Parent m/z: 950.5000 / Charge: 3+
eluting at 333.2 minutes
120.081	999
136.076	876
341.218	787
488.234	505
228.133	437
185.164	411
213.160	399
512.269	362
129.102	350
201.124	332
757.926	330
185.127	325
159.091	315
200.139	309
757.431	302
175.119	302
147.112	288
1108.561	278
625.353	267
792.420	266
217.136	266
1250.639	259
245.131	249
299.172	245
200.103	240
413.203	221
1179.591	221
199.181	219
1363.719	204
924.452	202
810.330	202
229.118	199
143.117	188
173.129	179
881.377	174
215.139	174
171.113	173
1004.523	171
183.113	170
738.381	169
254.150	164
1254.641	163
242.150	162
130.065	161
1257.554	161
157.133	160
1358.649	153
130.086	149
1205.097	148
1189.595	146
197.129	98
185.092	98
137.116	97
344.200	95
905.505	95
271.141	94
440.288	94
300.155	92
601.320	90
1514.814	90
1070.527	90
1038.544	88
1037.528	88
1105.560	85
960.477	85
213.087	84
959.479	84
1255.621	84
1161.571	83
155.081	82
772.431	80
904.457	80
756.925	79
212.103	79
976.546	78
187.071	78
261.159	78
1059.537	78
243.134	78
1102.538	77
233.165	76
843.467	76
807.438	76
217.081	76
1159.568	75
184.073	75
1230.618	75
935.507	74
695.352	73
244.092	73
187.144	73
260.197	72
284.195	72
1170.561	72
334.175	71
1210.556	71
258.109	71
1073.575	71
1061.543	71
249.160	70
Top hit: IVQVAQAMSLTEDVLAAALADHLPEDK at M+1 (probable, 90%)
Modified residues: none; Formula: C124H206N32O42S; Calculated mass: 2847.4688 Da; Precursor neutral mass: 2848.478 Da (M+1 peak)
Peaks accounted for:
y1-H2O: 129.102
y1-NH3: 130.086
y1: 147.112
a2: 185.164
b2: 213.160
internal-AQA: 271.141
internal-VLA: 284.195
internal-QVA: 299.172
internal-LAD: 300.155
b3: 341.218
b4: 440.288
y4: 488.234
y5: 601.320
y6: 738.381
y17++: 904.457
y8: 924.452
y19++: 1004.523
y9: 1037.528
y21++: 1105.560
y10: 1108.561
y11-H2O: 1161.571
y11: 1179.591
y23++: 1205.097
y12: 1250.639
y24++: 1254.641
y13: 1363.719

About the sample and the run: The sample material stems from Homo sapiens. Sample conditions: material: cells. The peptides come from proteins digested with trypsin. Peptides were fragmented with HCD.